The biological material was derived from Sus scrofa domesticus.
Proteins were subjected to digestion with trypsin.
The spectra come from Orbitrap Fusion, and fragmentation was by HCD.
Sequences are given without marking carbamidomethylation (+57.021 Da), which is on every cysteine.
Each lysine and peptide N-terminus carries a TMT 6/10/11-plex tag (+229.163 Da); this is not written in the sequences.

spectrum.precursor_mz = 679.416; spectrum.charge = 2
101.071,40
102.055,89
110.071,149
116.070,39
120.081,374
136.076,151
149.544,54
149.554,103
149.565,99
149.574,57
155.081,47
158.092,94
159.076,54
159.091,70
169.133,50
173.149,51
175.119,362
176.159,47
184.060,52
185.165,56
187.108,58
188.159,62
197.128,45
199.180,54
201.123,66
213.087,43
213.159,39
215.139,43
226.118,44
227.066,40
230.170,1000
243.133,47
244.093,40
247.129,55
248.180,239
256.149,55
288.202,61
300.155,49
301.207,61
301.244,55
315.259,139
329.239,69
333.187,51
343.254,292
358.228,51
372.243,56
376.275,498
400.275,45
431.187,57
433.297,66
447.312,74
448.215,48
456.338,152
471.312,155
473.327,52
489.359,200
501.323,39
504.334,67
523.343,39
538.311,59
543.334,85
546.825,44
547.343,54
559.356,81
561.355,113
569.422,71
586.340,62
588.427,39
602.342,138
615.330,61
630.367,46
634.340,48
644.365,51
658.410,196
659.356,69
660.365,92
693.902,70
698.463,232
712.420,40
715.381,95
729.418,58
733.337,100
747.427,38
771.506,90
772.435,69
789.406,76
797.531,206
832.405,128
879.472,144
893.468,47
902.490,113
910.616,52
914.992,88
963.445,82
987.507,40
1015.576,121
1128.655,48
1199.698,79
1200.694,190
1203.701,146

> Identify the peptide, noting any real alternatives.
LLLEVISGER
P(correct): 0.99
Not ruled out: none close

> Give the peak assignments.
| m/z | ion |
|---|---|
| 102.055 | imm. E |
| 158.092 | y1-NH3 |
| 175.119 | y1 |
| 230.170 | whole tag |
| 315.259 | a1 |
| 343.254 | b1 |
| 431.187 | y4-NH3 |
| 448.215 | y4 |
| 456.338 | b2 |
| 569.422 | b3 |
| 660.365 | y6 |
| 698.463 | b4 |
| 789.406 | y7 |
| 797.531 | b5 |
| 902.490 | y8 |
| 910.616 | b6 |
| 1015.576 | y9 |

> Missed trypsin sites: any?
Zero.